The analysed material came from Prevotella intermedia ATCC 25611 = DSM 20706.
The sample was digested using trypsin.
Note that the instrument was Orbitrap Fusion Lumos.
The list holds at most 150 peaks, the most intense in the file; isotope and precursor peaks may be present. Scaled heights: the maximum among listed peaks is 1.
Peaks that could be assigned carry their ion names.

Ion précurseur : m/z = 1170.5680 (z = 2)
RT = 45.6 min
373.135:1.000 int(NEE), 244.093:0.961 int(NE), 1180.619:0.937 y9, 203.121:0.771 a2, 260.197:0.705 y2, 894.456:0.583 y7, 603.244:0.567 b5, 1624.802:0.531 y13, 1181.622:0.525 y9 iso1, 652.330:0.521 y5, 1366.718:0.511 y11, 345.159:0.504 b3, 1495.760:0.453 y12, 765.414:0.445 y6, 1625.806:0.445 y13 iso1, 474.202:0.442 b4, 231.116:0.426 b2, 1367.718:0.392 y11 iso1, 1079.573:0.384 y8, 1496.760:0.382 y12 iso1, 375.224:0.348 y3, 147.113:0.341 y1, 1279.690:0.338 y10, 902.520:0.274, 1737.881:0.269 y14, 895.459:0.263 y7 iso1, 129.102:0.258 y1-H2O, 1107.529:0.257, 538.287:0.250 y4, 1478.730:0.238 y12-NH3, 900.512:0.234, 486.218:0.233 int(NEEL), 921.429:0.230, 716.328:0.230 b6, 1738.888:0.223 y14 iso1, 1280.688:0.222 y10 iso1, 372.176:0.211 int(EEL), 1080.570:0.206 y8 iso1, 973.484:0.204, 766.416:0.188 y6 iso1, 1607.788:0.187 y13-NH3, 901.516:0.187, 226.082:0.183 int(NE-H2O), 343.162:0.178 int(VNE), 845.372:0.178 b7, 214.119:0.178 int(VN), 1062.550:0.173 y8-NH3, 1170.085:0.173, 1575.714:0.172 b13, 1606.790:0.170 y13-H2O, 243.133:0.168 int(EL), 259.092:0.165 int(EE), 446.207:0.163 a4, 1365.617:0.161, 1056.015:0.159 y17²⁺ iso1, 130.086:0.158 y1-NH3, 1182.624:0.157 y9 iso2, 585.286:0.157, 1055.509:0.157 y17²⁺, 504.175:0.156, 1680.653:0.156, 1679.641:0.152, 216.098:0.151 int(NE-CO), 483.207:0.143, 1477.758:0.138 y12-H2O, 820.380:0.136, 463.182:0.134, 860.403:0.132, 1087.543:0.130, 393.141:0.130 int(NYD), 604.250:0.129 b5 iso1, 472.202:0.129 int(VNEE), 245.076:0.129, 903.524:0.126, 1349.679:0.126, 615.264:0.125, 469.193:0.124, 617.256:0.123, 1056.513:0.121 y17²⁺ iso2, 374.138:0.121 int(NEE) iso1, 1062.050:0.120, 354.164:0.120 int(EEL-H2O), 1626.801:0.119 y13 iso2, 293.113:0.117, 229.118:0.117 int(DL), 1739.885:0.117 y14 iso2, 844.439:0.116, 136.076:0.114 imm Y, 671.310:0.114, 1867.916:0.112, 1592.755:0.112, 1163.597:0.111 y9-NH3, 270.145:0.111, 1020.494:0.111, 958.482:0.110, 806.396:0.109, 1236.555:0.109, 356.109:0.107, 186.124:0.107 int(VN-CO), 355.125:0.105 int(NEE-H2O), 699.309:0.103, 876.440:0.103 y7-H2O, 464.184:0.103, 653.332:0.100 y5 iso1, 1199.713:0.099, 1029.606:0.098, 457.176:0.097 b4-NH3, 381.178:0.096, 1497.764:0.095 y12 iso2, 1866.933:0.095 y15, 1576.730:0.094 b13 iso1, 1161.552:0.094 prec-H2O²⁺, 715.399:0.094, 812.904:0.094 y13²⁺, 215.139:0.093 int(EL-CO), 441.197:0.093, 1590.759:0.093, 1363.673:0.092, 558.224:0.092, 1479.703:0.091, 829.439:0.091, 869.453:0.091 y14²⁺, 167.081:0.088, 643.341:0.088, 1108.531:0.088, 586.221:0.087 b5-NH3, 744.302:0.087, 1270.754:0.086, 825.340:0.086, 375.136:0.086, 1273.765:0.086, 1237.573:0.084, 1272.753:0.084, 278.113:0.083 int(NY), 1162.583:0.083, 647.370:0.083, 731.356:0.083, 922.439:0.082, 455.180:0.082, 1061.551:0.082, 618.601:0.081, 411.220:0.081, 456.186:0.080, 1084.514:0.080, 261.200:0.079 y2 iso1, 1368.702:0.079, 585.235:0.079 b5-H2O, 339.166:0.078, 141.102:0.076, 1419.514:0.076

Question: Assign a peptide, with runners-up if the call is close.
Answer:
1) MVNEELEESVTK[Carbamidomethyl]ELNYDLK | 90%

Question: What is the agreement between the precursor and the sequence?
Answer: The theoretical m/z is 1170.5674, which gives an error of +0.5 ppm.

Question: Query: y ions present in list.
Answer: y1, y2, y3, y4, y5, y6, y7, y8, y9, y10, y11, y12, y13, y14, y15 and y17.